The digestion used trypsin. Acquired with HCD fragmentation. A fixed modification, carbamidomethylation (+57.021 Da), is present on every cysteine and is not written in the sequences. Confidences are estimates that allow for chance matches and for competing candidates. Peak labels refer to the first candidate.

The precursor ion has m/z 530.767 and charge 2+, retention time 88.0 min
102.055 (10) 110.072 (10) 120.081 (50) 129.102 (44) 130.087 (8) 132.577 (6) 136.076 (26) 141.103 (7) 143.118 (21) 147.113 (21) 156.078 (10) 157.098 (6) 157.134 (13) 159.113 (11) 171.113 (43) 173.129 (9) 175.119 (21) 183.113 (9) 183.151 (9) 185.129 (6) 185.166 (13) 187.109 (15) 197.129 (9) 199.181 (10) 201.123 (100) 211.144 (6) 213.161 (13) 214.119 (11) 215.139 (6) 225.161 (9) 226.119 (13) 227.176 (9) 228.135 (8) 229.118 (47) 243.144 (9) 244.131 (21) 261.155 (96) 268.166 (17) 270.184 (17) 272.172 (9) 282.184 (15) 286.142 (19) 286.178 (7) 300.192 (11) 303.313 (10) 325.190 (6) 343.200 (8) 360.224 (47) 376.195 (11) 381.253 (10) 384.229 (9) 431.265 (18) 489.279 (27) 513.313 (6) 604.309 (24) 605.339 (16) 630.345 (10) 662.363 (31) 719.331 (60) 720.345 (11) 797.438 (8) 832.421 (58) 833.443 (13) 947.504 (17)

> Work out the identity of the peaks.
{"y_1+": 175.12, "a_2+": 201.12, "b_2+": 229.12, "y_3+": 376.20, "y_4+": 489.28, "y_5+": 604.31, "y_6+": 719.33, "y_7+": 832.42}

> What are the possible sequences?
DIIDDLSNR
ID confidence: 99%